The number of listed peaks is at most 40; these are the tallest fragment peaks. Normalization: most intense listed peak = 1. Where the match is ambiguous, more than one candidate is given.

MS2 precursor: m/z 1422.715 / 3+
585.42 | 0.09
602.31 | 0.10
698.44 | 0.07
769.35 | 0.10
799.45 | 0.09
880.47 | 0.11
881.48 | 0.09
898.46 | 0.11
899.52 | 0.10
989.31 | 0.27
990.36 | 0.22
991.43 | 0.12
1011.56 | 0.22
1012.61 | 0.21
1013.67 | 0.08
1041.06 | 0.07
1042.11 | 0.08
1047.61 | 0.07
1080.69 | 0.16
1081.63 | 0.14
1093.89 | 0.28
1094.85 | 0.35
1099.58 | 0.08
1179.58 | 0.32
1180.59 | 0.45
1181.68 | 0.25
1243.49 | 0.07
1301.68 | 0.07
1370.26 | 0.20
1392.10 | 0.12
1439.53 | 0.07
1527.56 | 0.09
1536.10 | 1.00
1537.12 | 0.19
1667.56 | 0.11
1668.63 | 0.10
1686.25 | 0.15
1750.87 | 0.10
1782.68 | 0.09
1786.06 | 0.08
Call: (+229.16)-ELILTVLSVPPHEADNLDPSDDSLGQSFYDYTEK(+229.16) (confidence 0.90)
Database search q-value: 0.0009
Protein's organism: Mus musculus
Neutral mass: 4265.123 Da
Residues the ladder does not order: E1-I3, S8-D18, P19-D21, D22-F28, Y29-D30, Y31-K34
Ion assignments: 769.35 y4, 1047.61 y6, 1041.06 y16^2, 585.42 b3, 698.44 b4, 799.45 b5, 898.46 b6, 1011.56 b7, 1093.89 b18^2, 1243.49 b21^2, 880.47 b6-18, 1080.69 b8-18, 1179.58 b9-18

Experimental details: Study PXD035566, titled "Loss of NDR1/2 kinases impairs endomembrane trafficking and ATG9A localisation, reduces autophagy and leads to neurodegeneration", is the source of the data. Origin (species): Mus musculus. Recorded for this sample: strain: C57BL/6J background; material: hippocampus; time: postnatal day 20; extract: total proteome (phospho-enrichment flow-through), high-pH reversed-phase fraction; tmt mix: 5 control and 5 Ndr1/2 double knockout hippocampi; fraction: high-pH fraction 4. For digestion, trypsin was used. The instrument was Orbitrap Eclipse, and the fragmentation method was CID. Fragment masses are of low resolution, good to about 0.5 m/z.